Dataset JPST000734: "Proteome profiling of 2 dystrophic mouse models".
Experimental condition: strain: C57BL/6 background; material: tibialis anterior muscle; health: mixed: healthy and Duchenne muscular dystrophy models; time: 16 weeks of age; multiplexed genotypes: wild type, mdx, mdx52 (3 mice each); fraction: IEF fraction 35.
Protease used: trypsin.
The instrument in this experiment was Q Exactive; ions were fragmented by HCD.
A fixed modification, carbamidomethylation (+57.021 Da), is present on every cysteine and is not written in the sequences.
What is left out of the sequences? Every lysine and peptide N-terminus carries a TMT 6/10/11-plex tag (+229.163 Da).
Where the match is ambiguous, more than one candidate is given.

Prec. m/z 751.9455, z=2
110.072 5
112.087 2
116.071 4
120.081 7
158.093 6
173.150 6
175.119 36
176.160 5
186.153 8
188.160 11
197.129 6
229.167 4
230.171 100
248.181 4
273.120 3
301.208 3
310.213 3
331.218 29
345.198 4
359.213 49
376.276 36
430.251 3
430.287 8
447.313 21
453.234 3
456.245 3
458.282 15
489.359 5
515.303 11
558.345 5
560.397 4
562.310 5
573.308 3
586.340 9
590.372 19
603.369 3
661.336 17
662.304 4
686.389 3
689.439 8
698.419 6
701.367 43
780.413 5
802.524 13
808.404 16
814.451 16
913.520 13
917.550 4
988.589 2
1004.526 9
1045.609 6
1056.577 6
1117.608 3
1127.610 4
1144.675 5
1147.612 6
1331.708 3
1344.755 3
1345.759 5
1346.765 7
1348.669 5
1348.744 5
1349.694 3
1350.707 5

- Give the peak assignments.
  y1 +K 376.276
y2 +A 447.313
y3 +E(+14.02) 590.372
y4 +V 689.439
y5 +L 802.524
y6 +D 917.550
y7 +A 988.589
y8 +G 1045.609
y9 +V 1144.675
b1 +E 359.213
b2 +V 458.282
b3 +G 515.303
b4 +A 586.340
b5 +D 701.367
b6 +L 814.451
b7 +V 913.520
b8 +E(+14.02) 1056.577
b9 +A 1127.610
a1 331.218
a2 430.287
a4 558.345
cleaved tag 230.171

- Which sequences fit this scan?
  EVGADLVE(+14.02)AK (0.90)

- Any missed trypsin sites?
  Zero.

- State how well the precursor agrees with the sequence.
  Taking 751.9452 as the calculated m/z, the error equals +0.5 ppm.